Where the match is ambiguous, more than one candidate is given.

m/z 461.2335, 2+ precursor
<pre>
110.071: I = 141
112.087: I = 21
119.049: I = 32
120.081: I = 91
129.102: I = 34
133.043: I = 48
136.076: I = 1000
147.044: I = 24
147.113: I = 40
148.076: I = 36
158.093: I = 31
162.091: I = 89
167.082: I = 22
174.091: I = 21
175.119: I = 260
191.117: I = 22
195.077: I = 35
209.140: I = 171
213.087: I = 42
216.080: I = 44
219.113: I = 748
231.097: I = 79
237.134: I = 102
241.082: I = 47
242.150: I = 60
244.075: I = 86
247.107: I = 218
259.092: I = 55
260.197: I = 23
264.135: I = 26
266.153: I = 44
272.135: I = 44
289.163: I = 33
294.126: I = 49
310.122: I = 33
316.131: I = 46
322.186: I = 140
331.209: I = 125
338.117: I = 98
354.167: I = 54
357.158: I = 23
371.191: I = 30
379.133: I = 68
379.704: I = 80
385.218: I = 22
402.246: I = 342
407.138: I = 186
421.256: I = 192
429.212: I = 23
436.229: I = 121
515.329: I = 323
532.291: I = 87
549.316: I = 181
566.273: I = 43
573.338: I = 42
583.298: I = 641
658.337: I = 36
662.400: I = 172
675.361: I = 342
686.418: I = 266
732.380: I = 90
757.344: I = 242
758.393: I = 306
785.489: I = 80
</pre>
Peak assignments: 112.087 [Imm-R-NH3], 120.081 [Imm-F], 133.043 [Imm-C(cam)], 158.093 [y1-NH3], 162.091 [a1], 175.119 [y1], 219.113 [a2], 247.107 [b2], 385.218 [y4-NH3], 402.246 [y4], 407.138 [b3], 515.329 [y5], 658.337 [y6-NH3], 675.361 [y6], 732.380 [y7]
Likeliest peptide: [Acetyl]-FGC[Carbamidomethyl]LVAGR
Estimated probability: 0.98
Modifications: acetylation on the N-terminus and carbamidomethylation on C3 | Molecular formula: C40H64N12O11S | Mass error: -1.5 ppm | Intensity explained: 35% | Bonds covered: 5 of 7 | Species: Homo sapiens | Precursor neutral mass: 920.452 Da

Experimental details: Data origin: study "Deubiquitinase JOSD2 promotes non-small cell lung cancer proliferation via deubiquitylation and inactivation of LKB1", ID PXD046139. Source species: Homo sapiens. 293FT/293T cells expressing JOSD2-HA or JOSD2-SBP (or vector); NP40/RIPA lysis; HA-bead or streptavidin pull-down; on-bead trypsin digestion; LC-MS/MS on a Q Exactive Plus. Recorded for this sample: material: cell lysate affinity pull-down. Protease: trypsin. For these measurements the instrument was Q Exactive Plus and fragmentation was done by HCD.